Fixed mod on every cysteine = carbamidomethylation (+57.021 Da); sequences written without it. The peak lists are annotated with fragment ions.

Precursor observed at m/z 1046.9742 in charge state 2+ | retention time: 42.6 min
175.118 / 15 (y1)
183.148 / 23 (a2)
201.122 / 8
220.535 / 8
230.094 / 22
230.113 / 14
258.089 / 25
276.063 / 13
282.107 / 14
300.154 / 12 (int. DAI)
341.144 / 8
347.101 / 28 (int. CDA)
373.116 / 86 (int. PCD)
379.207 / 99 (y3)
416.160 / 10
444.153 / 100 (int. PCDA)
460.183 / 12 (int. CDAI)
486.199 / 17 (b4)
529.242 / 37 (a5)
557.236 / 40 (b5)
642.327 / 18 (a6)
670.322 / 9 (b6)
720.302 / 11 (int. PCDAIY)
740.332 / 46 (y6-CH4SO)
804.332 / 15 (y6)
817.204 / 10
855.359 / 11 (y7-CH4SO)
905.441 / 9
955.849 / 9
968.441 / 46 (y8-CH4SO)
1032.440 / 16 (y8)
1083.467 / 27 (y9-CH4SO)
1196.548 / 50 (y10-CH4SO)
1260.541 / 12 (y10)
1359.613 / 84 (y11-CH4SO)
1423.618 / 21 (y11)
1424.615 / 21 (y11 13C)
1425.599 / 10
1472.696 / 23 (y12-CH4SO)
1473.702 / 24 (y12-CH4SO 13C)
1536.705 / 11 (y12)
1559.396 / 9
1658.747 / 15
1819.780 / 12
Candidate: IPCDAIYLDIDYM[+15.9949]DGFR 0.90
Molecular formula: C93H137N21O30S2
Calculated mass: 2091.9282 Da
Cleavages seen: 8 of 16
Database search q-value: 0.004
Taxon: Flavobacterium johnsoniae

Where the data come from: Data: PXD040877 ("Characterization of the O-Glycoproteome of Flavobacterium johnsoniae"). Biological source: Flavobacterium johnsoniae UW101. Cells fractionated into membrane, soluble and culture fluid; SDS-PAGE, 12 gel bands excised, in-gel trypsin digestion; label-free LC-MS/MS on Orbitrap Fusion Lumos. Sample conditions: strain: UW101; material: soluble fraction; extract: SDS-PAGE gel bands, trypsin digest. Proteins were digested with trypsin. Measurements were performed with Orbitrap Fusion Lumos as the instrument.